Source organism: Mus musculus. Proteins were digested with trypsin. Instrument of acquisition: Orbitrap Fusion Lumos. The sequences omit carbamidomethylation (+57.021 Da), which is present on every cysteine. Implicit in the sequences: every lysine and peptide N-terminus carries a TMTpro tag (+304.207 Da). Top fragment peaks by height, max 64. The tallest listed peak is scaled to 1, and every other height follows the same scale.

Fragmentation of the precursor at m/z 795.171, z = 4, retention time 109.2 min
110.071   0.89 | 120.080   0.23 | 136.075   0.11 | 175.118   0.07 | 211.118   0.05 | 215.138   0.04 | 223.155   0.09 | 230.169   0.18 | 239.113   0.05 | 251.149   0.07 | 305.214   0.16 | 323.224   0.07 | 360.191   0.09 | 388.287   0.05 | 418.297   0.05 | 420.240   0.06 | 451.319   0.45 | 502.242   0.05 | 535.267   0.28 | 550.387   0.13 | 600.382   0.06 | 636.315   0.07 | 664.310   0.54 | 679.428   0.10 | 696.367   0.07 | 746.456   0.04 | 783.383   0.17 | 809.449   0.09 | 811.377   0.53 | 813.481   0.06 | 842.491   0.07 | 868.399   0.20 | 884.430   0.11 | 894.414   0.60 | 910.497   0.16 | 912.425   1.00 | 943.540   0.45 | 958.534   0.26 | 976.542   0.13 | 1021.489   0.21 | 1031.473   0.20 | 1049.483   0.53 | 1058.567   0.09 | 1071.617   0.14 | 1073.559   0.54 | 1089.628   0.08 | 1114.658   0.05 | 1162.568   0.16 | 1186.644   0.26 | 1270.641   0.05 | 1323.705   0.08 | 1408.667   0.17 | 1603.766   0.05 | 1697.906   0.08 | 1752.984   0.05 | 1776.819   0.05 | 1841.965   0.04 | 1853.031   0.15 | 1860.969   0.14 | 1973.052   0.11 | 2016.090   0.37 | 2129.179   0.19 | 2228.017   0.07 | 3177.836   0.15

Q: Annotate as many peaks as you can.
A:
451.32  y1 +K
550.39  y2 +V
679.43  y3 +E
842.49  y4 +Y
943.54  y5 +T
1058.57  y6 +N(deam)
1270.64  y8 +PD
1853.03  y13
2016.09  y14 +Y
2129.18  y15 +L
420.24  b1 +D
535.27  b2 +D
664.31  b3 +E
811.38  b4 +F
912.43  b5 +T
1049.48  b6 +H
1162.57  b7 +L
894.41  b5-H2O
1031.47  b6-H2O
1408.67  b9-H2O
636.32  a3
783.38  a4
884.43  a5
1021.49  a6
211.12  TH-CO internal
215.14  TL internal
223.16  HL-CO internal
239.11  TH internal
251.15  HL internal
110.07  H immonium
120.08  F immonium
136.08  Y immonium
305.21  intact tag

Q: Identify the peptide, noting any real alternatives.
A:
  DDEFTHLYTLIVRPDN(deam)TYEVK (0.98)

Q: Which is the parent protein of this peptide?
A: Calreticulin (Calr, P14211), residues 165 to 185.

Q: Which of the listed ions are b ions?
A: b1, b2, b3, b4, b5, b6 and b7.